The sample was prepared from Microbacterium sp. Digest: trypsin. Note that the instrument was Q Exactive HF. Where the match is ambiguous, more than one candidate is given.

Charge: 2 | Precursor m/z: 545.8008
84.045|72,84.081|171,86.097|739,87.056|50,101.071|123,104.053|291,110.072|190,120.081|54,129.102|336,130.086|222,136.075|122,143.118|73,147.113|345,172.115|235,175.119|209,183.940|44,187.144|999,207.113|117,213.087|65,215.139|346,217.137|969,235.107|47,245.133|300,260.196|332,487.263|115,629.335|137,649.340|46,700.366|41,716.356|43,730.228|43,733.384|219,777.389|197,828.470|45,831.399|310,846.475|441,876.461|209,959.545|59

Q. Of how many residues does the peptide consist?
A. A total of 9 residues.

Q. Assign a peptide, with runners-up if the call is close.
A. MLLSDRDIK (confidence 99%)

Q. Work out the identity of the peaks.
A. 147.113 (y1), 260.196 (y2), 733.384 (y6), 846.475 (y7), 959.545 (y8), 245.133 (b2), 831.399 (b7), 129.102 (y1-H2O), 130.086 (y1-NH3), 629.335 (y5-NH3), 716.356 (y6-NH3), 828.470 (y7-H2O), 217.137 (a2), 84.081 (immonium K-NH3), 86.097 (immonium L/I), 104.053 (immonium M)

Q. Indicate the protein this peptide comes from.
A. dCTP deaminase, dUMP-forming (dcd, A0A4Y4B928, Microbacterium maritypicum), residues 1 to 9.

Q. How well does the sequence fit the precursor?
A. Taking 545.7999 as the calculated m/z, the error equals +1.7 ppm.